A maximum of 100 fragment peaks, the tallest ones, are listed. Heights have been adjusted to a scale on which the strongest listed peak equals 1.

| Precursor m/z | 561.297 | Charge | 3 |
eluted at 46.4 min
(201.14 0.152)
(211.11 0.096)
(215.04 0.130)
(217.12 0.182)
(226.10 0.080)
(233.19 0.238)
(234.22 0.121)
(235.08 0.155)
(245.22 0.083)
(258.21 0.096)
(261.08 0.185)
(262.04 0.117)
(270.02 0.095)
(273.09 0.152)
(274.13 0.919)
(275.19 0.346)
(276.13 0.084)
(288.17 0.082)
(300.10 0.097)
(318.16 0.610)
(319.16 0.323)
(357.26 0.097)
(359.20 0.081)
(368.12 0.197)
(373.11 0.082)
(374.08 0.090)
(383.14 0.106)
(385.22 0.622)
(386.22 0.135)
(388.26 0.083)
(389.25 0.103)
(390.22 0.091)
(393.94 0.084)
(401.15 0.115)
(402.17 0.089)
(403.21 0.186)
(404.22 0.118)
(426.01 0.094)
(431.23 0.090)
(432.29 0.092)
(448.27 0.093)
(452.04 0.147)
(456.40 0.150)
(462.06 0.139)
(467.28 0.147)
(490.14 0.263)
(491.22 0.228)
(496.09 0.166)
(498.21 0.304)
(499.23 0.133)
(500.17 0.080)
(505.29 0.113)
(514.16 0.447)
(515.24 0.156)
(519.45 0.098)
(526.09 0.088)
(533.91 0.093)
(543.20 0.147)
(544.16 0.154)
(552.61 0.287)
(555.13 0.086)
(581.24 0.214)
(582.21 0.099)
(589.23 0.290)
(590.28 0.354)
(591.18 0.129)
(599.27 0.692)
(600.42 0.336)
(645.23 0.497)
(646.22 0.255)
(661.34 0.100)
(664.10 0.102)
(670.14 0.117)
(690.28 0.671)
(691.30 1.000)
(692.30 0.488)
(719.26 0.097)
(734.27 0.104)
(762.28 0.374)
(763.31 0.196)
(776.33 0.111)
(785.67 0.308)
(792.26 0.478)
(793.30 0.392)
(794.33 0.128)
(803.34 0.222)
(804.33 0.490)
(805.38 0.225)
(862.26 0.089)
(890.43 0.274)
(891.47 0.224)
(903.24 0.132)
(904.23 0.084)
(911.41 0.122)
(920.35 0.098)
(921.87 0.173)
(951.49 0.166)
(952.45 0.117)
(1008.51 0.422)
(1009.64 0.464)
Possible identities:
1. RLIDTYQFMEPLR (prob. 99%)
Theoretical neutral mass: 1680.8658 Da
Explained intensity: 27%
Cleavages seen: 9 of 12
Protein match: Pyridoxal 5'-phosphate synthase subunit PdxT (pdxT, P37528)
Species: Bacillus subtilis
Observed mass: 1680.869 Da
Order not fixed by the main ion series: R1-I3, L12-R13
Assigned peaks: 288.17: y_2 +LR | 385.22: y_3 +P | 514.16: y_4 +E | 645.23: y_5 +M | 792.26: y_6 +F | 920.35: y_7 +Q | 383.14: b_3 +RLI | 498.21: b_4 +D | 599.27: b_5 +T | 300.10: b_5++ | 762.28: b_6 +Y | 890.43: b_7 +Q | 519.45: b_8++ +F | 368.12: y_3-NH3 | 581.24: b_5-H2O | 270.02: b_2 or y_2-H2O | 386.22: y_3 isotope | 499.23: b_4 isotope | 515.24: y_4 isotope | 600.42: b_5 isotope | 646.22: y_5 isotope

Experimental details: Sample from Bacillus subtilis subsp. subtilis NCIB 3610 = ATCC 6051 = DSM 10. Recorded for this sample: strain: NCIB 3610; material: pellicle biofilm cells; time: 28 h. Proteolysis: trypsin. The experiment used HCD for fragmentation. Fragment masses are of low resolution, good to about 0.5 m/z.